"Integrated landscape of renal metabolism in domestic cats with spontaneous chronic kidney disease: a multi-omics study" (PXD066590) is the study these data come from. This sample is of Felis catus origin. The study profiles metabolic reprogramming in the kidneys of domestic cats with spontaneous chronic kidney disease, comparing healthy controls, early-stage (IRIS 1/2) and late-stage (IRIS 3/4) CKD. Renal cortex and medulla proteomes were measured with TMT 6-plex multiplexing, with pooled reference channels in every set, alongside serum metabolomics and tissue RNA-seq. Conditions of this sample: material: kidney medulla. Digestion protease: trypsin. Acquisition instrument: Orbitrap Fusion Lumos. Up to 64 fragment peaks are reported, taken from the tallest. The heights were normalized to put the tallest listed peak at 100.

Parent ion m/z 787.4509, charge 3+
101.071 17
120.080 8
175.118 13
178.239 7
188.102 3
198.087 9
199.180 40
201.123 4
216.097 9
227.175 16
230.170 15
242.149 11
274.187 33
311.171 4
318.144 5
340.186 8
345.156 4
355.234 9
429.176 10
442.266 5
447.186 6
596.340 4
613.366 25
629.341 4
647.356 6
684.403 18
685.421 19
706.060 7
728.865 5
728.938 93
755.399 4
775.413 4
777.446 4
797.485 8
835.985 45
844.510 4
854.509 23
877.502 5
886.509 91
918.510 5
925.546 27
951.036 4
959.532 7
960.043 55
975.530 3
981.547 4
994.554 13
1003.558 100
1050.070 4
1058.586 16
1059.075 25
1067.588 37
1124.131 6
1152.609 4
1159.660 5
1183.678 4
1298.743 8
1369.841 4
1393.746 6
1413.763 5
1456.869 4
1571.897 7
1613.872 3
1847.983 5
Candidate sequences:
1. ILQSFTVDSSK[+229.1629]AGLAPLEVR | 99%
Molecular formula: C103[13C]4H179N26[15N]O32
Precursor error: -0.2 ppm
Matched intensity: 87%
Cleavages seen: 16 of 19
Protein's organism: Felis catus
Ions assigned:
101.071 17 imm(Q)
120.080 8 imm(F)
175.118 13 y1
178.239 7 ?
188.102 3 int. QS-28
198.087 9 int. QS-18
199.180 40 a2
201.123 4 int. TV
216.097 9 int. QS
227.175 16 b2
230.170 15 tag ion
242.149 11 int. LQ
274.187 33 y2
311.171 4 ?
318.144 5 ?
340.186 8 int. PLE
345.156 4 ?
355.234 9 b3
429.176 10 ?
442.266 5 b4
447.186 6 ?
596.340 4 y5-17
613.366 25 y5
629.341 4 ?
647.356 6 int. DSSK[+229.1629]
684.403 18 y6
685.421 19 y11^2
706.060 7 ?
728.865 5 ?
728.938 93 y12^2
755.399 4 ?
775.413 4 ?
777.446 4 y13-18^2
797.485 8 y7
835.985 45 y14^2
844.510 4 ?
854.509 23 y8
877.502 5 y15-18^2
886.509 91 y15^2
918.510 5 ?
925.546 27 y9
951.036 4 y16-18^2
959.532 7 ?
960.043 55 y16^2
975.530 3 ?
981.547 4 ?
994.554 13 y17-18^2
1003.558 100 y17^2
1050.070 4 ?
1058.586 16 y18-18^2
1059.075 25 y18-17^2
1067.588 37 y18^2
1124.131 6 y19^2
1152.609 4 ?
1159.660 5 ?
1183.678 4 ?
1298.743 8 ?
1369.841 4 y11
1393.746 6 ?
1413.763 5 ?
1456.869 4 y12
1571.897 7 y13
1613.872 3 ?
1847.983 5 ?